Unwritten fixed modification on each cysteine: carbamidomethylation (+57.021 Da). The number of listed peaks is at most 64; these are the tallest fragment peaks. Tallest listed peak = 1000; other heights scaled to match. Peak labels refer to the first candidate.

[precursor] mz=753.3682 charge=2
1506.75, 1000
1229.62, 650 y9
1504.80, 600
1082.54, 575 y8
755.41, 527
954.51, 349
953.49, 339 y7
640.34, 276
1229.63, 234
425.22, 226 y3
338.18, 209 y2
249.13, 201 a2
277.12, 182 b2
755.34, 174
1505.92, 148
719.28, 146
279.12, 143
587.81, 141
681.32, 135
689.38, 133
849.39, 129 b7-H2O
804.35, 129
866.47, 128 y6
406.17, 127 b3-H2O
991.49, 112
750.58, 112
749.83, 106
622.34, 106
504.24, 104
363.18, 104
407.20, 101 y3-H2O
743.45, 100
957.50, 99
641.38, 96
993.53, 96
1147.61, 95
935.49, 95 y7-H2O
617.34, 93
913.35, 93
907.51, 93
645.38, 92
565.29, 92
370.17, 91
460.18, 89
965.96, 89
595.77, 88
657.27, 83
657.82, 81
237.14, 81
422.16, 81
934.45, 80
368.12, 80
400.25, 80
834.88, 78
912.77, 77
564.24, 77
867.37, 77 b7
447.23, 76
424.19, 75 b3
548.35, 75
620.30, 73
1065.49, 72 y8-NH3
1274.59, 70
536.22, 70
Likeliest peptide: EFFESNIK[+86.0368]SYR (0.90)
Modifications: hydroxyisobutyrylation on K8
Elemental formula: C69H100N16O22
Monoisotopic mass: 1504.7198 Da
Precursor mass error: +1.4 ppm
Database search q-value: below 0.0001
Taxon: Mus musculus
Measured neutral mass: 1504.722 Da
Residues the ladder does not order: E1-F2, N6-I7, Y10-R11

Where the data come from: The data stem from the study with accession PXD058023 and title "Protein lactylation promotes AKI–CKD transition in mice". The sample was sourced from Mus musculus. Recorded for this sample: material: kidney. Enzyme: trypsin. Data were collected on timsTOF Pro. The peak lists were processed by MaxQuant, which moves fragments of known charge to their 1+ m/z.